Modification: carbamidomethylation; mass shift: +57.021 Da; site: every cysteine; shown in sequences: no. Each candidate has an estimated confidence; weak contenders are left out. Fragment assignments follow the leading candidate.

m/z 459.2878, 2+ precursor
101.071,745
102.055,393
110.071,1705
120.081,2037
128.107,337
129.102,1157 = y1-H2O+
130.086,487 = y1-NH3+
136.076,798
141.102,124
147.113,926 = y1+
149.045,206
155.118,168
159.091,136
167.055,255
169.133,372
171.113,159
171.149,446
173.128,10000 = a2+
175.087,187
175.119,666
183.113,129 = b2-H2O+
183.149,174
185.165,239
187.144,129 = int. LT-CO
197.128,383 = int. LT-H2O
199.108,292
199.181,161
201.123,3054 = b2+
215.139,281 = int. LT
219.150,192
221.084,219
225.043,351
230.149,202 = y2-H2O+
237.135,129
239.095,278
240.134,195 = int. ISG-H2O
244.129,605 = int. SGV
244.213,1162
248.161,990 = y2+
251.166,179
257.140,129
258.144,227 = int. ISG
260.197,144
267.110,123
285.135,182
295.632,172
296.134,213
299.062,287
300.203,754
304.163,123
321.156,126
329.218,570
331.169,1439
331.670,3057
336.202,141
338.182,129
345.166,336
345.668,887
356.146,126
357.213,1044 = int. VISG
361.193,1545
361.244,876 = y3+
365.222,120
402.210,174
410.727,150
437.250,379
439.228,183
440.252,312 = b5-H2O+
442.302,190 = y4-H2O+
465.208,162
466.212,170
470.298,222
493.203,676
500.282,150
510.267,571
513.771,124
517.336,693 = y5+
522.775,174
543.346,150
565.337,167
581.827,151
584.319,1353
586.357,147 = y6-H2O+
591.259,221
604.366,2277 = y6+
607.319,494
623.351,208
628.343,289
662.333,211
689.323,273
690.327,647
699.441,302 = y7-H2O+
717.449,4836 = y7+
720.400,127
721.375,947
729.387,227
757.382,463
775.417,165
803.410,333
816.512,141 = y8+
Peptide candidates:
1) TVISGVLTK [99%]
Formula: C41H76N10O13 | Mass error: +1.9 ppm | Share of listed intensity explained: 48% | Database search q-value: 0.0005 | Protein match: Ral GTPase-activating protein subunit alpha/beta N-terminal domain-containing protein (EHI_170170, C4M1D9) | Observed mass: 916.561 Da | Stretches of unproven order: G5-V6

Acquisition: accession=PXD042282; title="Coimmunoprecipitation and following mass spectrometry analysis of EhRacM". The sample material stems from Entamoeba histolytica HM-1:IMSS. The protease here was trypsin. Spectra were acquired on Orbitrap Fusion Lumos.